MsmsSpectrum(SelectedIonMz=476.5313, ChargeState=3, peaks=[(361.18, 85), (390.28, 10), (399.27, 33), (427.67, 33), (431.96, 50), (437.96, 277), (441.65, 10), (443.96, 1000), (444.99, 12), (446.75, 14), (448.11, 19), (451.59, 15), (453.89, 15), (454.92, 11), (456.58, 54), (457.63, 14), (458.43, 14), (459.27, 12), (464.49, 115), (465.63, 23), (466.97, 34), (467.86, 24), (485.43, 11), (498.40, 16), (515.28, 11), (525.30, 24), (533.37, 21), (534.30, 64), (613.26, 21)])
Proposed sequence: RIEVDS(+79.97)DGDGER (99%)
Mods: phosphorylation on S6
Formula: C52H87N18O27P
Precursor mass error: -0.3 ppm
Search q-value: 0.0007
Precursor neutral mass: 1426.572 Da
Order not fixed by the main ion series: R1-D5, S6-D7, G8-D9, G10-R12
Fragment annotation: [(361.18, "y(3)"), (427.67, "b(8)-98^2+"), (443.96, "precursor-98^3+"), (533.37, "y(5)"), (534.30, "b(9)^2+"), (613.26, "b(5)")]

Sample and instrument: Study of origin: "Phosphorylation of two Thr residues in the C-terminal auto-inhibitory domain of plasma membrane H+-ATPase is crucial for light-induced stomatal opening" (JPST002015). Species sampled: Arabidopsis thaliana. Recorded for this sample: material: guard cell protoplasts; extract: phosphopeptides (HAMMOC enrichment). Proteins were subjected to digestion with trypsin. Instrument: LTQ Orbitrap. The fragment scans are low resolution (about ±0.5 m/z).